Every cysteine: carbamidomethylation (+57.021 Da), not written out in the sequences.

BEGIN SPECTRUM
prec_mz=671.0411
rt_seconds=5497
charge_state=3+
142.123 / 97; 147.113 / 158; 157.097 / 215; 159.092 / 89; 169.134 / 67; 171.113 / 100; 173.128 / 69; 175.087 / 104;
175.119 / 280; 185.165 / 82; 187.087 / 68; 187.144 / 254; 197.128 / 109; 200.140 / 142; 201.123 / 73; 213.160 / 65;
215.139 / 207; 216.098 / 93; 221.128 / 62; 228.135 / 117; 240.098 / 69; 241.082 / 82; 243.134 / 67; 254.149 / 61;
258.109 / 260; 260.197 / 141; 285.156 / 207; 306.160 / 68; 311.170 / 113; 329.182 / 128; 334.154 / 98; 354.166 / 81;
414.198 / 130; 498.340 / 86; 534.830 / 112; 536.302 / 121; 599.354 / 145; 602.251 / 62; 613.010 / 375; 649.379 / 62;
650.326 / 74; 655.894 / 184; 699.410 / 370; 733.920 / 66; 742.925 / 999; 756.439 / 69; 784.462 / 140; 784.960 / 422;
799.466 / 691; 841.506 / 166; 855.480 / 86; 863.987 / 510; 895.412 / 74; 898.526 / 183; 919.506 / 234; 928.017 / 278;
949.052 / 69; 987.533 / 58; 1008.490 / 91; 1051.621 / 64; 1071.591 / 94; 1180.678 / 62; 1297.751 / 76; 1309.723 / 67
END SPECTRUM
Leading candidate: GVQELSSLETELARPLLR (0.90)
Mods: none
Theoretical neutral mass: 2010.1110 Da
Share of listed intensity explained: 57%
Backbone bonds with an ion: 10 of 17
Species: Myxococcus xanthus
Peak identities:
- 157.097: b2
- 173.128: int. LS-28
- 175.119: y1
- 200.140: int. VQ-28
- 201.123: int. LS
- 215.139: int. EL-28
- 228.135: int. VQ
- 240.098: int. QE-18
- 243.134: int. EL
- 258.109: int. QE
- 285.156: b3
- 414.198: b4
- 498.340: y4
- 534.830: y9(2+)
- 599.354: y10(2+)
- 655.894: y11(2+)
- 699.410: y12(2+)
- 733.920: y13-18(2+)
- 742.925: y13(2+)
- 799.466: y14(2+)
- 855.480: y15-17(2+)
- 863.987: y15(2+)
- 919.506: y16-17(2+)
- 928.017: y16(2+)
- 1051.621: y9-17
- 1180.678: y10-17

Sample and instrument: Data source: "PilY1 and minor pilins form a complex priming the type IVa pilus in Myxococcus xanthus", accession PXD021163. Species: Myxococcus xanthus DK 1622. The sample: strain: DK1622 derivative. Protein cleavage by trypsin. The instrument in this experiment was Q Exactive.